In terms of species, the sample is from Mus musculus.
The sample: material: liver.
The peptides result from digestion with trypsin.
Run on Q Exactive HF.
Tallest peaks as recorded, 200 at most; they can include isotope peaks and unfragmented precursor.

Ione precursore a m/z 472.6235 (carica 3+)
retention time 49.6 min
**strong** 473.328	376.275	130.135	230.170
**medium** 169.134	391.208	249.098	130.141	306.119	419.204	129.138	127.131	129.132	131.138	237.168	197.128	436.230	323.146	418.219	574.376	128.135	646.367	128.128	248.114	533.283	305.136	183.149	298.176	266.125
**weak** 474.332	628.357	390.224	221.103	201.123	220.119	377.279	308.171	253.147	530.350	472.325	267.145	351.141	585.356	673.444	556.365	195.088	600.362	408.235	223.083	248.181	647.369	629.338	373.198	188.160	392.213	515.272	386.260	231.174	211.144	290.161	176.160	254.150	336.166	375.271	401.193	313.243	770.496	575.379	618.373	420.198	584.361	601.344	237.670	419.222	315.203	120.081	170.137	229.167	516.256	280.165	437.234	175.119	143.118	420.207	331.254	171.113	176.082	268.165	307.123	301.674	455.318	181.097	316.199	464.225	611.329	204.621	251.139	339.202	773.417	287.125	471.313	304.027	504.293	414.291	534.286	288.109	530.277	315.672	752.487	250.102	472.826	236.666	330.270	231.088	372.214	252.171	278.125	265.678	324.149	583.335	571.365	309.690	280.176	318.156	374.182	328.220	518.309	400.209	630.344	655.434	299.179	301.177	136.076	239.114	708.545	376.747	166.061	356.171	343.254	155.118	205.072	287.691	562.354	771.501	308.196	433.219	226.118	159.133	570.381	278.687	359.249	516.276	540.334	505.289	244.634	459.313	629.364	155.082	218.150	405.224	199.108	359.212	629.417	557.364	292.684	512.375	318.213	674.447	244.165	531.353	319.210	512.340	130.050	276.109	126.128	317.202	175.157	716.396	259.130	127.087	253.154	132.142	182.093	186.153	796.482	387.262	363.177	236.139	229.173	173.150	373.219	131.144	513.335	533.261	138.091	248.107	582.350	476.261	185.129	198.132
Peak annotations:
126.128 → reporter
127.131 → reporter
128.128 → reporter
128.135 → reporter
129.132 → reporter
129.138 → reporter
130.135 → reporter
130.141 → reporter
131.138 → reporter
131.144 → reporter
132.142 → reporter isotope
143.118 → internal-GI-CO
169.134 → internal-PV-CO
170.137 → internal-PV-CO isotope
171.113 → internal-GI
181.097 → internal-TP-H2O
183.149 → internal-IP-CO
195.088 → internal-HG
197.128 → internal-PV
198.132 → internal-PV isotope
199.108 → internal-TP
201.123 → internal-VT
211.144 → internal-IP
230.170 → intact tag
231.174 → intact tag isotope
237.168 → y2++
237.670 → y2++ isotope
248.114 → b2-H2O+
249.098 → b2-NH3+
250.102 → b2-NH3+ isotope
266.125 → b2+
267.145 → b5++
268.165 → internal-GIP
278.687 → y3-H2O++
280.165 → internal-PVT-H2O
287.691 → y3++
298.176 → internal-PVT
299.179 → internal-PVT isotope
305.136 → b3-H2O+
306.119 → b3-NH3+
307.123 → b3-NH3+ isotope
308.171 → internal-HGI
308.196 → internal-PIP
323.146 → b3+
324.149 → b3+ isotope
328.220 → y4-H2O++
359.249 → y1-NH3+
372.214 → b7++
376.275 → y1+
376.747 → y5-H2O++
377.279 → y1+ isotope
405.224 → internal-HGIP
408.235 → a4+
418.219 → b4-H2O+
419.204 → b4-NH3+
419.222 → b4-H2O+ isotope
420.207 → b4-NH3+ isotope
436.230 → b4+
437.234 → b4+ isotope
455.318 → y2-H2O+
505.289 → a5+
515.272 → b5-H2O+
516.256 → b5-NH3+
516.276 → b5-H2O+ isotope
533.283 → b5+
534.286 → b5+ isotope
556.365 → y3-H2O+
557.364 → y3-H2O+ isotope
574.376 → y3+
575.379 → y3+ isotope
618.373 → a6+
628.357 → b6-H2O+
629.338 → b6-NH3+
629.364 → b6-H2O+ isotope
630.344 → b6-NH3+ isotope
646.367 → b6+
647.369 → b6+ isotope
655.434 → y4-H2O+
673.444 → y4+
674.447 → y4+ isotope
752.487 → y5-H2O+
770.496 → y5+
771.501 → y5+ isotope
Proposed peptide: QHGIPIPVTPK[+229.1629] (prob. 99%)
Mods: a TMT 6/10/11-plex tag on K11 | Protein match: Argininosuccinate synthase (Ass1, P16460)